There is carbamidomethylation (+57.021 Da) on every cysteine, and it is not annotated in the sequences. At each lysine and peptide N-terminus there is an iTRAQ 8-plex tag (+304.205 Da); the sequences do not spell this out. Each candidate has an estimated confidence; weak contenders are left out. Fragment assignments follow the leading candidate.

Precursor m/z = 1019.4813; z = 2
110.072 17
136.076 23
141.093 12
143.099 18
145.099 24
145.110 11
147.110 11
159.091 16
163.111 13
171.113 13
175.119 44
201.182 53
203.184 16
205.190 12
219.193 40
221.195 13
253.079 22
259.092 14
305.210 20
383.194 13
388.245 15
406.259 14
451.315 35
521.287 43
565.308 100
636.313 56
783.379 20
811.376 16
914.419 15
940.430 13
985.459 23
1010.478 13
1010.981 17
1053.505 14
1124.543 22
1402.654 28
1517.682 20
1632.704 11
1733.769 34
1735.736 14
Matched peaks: 175.119 y_1 +R, 565.308 y_5, 811.376 y_7 +MD, 940.430 y_8 +E, 1053.505 y_9 +L, 1124.543 y_10 +A, 1402.654 y_12 +FM, 1517.682 y_13 +D, 1632.704 y_14 +D, 406.259 b_1 +T, 521.287 b_2 +D, 636.313 b_3 +D, 783.379 b_4 +F, 914.419 b_5 +M, 985.459 b_6 +A, 1010.478 p-H2O(2+), 1010.981 p-NH3(2+)
Peptide: TDDFMALEMDSGFVR
ID confidence: near certain, 99%
Next best: none
Elemental formula: C81[13C]7H136N21[15N]O29S2
Theoretical neutral mass: 2036.9490 Da
Precursor mass error: -0.5 ppm
Cleavages seen: 10 of 14
Protein match: Laminin subunit alpha (C7M84_002668, A0A423TQC0)
Neutral mass: 2036.948 Da

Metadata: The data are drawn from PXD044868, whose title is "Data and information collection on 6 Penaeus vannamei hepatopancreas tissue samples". This sample is of Penaeus vannamei origin. Recorded for this sample: material: hepatopancreas; treatment: white spot syndrome virus infection; time: 12 h post infection. Enzyme used for proteolysis: trypsin. Mass spectrometer used: Q Exactive HF.